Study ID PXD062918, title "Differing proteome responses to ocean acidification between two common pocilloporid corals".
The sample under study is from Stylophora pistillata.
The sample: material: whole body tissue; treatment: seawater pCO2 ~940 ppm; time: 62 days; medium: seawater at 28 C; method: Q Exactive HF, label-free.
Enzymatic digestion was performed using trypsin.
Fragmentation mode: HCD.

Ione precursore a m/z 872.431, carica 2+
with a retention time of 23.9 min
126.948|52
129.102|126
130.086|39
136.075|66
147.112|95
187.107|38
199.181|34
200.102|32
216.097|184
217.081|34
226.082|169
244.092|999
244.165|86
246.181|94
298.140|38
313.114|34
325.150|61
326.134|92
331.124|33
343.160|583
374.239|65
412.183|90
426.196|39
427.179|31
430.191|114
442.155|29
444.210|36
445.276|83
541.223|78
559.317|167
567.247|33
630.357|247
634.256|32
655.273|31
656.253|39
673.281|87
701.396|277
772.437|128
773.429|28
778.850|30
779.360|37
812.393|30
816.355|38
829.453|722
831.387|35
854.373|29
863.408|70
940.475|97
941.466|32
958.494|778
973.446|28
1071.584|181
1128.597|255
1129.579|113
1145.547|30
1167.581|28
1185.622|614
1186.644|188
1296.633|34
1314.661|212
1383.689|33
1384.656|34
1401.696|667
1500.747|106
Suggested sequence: NEVSEGGIEGAAANAQVK
Posterior probability: 99%
Formula: C71H118N22O29
Calculated mass: 1742.8435 Da
Bonds covered: 16 of 17
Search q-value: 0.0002
Protein match: Dynactin subunit 1 (dctn1, A0A2B4SRE5)
Position in protein: 315-332
Precursor neutral mass: 1742.847 Da
Fragment matches: 129.102 -> y(1)-H2O; 130.086 -> y(1)-NH3; 147.112 -> y(1); 187.107 -> internal VS; 200.102 -> internal AQ; 216.097 -> a(2); 217.081 -> internal SE; 226.082 -> b(2)-H2O; 244.092 -> b(2); 246.181 -> y(2); 325.150 -> b(3)-H2O; 326.134 -> b(3)-NH3; 331.124 -> internal SEGG; 343.160 -> b(3); 374.239 -> y(3); 412.183 -> b(4)-H2O; 430.191 -> b(4); 445.276 -> y(4); 541.223 -> b(5)-H2O; 559.317 -> y(5); 630.357 -> y(6); 655.273 -> b(7)-H2O; 656.253 -> b(7)-NH3; 673.281 -> b(7); 701.396 -> y(7); 772.437 -> y(8); 829.453 -> y(9); 940.475 -> y(10)-H2O; 941.466 -> y(10)-NH3; 958.494 -> y(10); 1071.584 -> y(11); 1128.597 -> y(12); 1185.622 -> y(13); 1314.661 -> y(14); 1383.689 -> y(15)-H2O; 1384.656 -> y(15)-NH3; 1401.696 -> y(15)